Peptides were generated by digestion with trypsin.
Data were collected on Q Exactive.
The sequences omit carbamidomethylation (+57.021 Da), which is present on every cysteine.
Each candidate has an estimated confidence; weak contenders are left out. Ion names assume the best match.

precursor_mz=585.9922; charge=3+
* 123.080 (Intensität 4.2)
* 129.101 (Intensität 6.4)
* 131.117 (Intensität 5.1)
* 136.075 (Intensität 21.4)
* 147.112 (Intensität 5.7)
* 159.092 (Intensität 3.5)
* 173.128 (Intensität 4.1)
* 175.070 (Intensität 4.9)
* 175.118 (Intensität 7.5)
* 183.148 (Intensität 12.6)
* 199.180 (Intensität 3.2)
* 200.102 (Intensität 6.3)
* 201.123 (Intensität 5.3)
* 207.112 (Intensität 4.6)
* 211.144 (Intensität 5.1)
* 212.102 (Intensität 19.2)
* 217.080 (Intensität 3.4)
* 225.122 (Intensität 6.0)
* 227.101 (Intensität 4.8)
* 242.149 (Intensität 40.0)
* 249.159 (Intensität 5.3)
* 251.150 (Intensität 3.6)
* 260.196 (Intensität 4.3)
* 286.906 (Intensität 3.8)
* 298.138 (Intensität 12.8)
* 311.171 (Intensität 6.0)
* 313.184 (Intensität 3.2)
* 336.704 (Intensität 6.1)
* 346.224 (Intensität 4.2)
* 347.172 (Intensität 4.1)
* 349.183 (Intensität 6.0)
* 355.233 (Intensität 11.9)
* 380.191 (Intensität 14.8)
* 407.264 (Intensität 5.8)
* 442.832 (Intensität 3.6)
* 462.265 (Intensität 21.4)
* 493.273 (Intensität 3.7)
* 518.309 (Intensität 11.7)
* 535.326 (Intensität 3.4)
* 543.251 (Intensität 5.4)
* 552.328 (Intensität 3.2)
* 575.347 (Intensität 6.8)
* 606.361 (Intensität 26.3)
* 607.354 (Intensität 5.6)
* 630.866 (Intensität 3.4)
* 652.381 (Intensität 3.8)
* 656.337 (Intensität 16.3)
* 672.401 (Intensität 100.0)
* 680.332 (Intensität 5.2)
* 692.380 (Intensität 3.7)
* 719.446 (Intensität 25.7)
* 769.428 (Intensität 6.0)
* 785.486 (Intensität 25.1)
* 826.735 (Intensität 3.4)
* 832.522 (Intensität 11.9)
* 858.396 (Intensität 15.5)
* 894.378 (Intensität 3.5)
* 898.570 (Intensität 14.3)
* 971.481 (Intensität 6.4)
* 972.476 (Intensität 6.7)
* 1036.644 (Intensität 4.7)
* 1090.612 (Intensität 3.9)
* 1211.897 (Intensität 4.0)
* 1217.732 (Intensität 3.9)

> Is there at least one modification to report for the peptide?
No reportable modification.

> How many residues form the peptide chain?
Residues: 15.

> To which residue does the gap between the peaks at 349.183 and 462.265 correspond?
The residue matching the gap of 113.082 is leucine or isoleucine (L/I), residue mass 113.084.

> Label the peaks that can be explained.
- y1 +R, 175.118
- y3 +SS, 349.183
- y4 +L, 462.265
- y5 +L, 575.347
- y6 +P, 672.401
- y6++, 336.704
- y7 +I, 785.486
- y8 +L, 898.570
- b7, 858.396
- b8 +L, 971.481
- y11-NH3++, 630.866
- b3-H2O, 298.138
- a2, 175.070
- SI-CO internal, 173.128
- IP-CO internal, 183.148
- SI internal, 201.123
- IP internal, 211.144
- HL internal, 251.150
- LEH internal, 380.191
- LEHL internal, 493.273
- YLEH internal, 543.251
- Imm-Y, 136.075
- b8 isotope, 972.476

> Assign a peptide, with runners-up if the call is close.
DSIYLEHLIPLLSSR (confidence 99%)

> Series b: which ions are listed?
b7 and b8.

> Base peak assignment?
It is y6 at m/z 672.401: the last 6 residues (PLLSSR), charge 1+.